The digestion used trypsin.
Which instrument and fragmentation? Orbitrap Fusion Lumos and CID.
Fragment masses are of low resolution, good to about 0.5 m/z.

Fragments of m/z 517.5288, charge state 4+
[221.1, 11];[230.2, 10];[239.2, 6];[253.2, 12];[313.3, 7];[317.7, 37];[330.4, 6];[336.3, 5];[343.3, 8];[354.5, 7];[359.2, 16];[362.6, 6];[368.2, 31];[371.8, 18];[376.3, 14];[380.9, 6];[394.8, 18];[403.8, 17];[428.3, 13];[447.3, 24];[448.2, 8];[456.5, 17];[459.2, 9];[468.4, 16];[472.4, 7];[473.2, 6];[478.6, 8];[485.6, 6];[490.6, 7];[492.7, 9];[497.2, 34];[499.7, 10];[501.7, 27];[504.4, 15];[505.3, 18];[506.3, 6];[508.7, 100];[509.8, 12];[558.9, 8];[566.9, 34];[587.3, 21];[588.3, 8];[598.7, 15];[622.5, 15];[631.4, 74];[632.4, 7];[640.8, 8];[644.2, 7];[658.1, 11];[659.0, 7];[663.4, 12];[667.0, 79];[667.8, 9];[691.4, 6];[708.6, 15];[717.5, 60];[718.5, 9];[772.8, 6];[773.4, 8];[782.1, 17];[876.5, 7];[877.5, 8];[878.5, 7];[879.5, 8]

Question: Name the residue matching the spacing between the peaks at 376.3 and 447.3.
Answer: A gap of 71.0 fits alanine (A), residue mass 71.0.

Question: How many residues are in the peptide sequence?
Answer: Peptide length = 14 residues.

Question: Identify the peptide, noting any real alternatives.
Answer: M(ox)K(tmt)ETAENYLGHTAK(tmt)
Confidence: 0.99

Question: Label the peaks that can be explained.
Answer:
ion	m/z
b2++	253.2
b3++	317.7
y4++	343.3
y1-NH3 or b4-H2O++	359.2
b4++	368.2
y5++	371.8
y1	376.3
b5++	403.8
y6++	428.3
y2	447.3
y2 isotope	448.2
b6++	468.4
b2	505.3
b2 isotope	506.3
y8++	566.9
y9++	631.4
b9++	663.4
y10++	667.0
y11++	717.5
y12++	782.1

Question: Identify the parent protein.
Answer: Stress-70 protein, mitochondrial (HSPA9, P38646), residues 174 to 187.